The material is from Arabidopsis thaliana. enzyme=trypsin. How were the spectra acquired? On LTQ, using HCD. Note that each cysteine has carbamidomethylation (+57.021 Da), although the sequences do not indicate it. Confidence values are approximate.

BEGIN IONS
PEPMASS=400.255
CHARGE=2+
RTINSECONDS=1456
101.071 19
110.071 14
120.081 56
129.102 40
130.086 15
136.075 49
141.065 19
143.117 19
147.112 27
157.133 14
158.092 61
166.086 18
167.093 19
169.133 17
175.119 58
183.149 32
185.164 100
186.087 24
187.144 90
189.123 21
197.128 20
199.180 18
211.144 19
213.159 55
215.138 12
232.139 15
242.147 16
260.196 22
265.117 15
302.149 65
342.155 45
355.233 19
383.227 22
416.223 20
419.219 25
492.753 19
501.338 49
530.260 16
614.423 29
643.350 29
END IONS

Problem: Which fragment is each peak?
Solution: 101.071 is Imm-Q; 129.102 is y1-H2O; 130.086 is y1-NH3; 147.112 is y1; 158.092 is a2; 186.087 is b2; 260.196 is y2; 501.338 is y4; 614.423 is y5

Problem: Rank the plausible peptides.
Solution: NALLQIK 98%

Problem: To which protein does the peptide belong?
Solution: Leucine-rich repeat protein FLOR 1 (FLR1, Q9LH52), residues 30 to 36; it is shared, with other genes numbering 1.

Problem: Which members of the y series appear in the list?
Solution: y1, y2, y4 and y5.